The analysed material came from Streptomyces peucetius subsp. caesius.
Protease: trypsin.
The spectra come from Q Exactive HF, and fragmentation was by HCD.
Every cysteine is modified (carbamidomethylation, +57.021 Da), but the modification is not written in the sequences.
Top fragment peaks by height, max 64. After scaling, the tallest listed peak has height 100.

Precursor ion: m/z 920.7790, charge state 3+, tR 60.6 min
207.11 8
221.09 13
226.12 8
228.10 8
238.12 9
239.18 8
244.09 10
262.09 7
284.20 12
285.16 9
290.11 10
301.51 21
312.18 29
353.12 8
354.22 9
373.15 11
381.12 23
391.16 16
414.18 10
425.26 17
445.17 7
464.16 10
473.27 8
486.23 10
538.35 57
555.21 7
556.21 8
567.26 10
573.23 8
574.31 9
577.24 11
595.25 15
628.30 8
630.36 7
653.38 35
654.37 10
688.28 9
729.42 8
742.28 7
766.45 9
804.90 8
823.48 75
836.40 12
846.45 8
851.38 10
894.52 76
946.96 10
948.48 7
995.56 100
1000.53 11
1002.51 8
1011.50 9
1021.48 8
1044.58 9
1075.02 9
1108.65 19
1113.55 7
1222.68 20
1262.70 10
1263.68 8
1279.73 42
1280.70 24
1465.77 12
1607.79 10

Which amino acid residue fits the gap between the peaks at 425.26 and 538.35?
The match is leucine or isoleucine (L/I): gap 113.09, residue mass 113.08.

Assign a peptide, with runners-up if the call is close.
YGCTLQQGGSDQWGNLTAGLDLIHR (high)

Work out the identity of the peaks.
y9 995.56
y8 894.52
y7 823.48
y4 538.35
y12 1279.73
y5 653.38
y2 312.18
b3 381.12
y11 1222.68
y10 1108.65
y3 425.26
b5 595.25
b2 221.09
y13 1465.77
b5-H2O 577.24
internal DQ 244.09
b7 851.38
b4-H2O 464.16
y12-NH3 1262.70
a5 567.26
y18-NH3 2+ 946.96
internal GNL 285.16
y6 766.45
y20-NH3 2+ 1075.02
a3 353.12
internal CT 262.09

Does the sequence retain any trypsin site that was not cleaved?
Count: 0.

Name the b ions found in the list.
b2, b3, b5 and b7.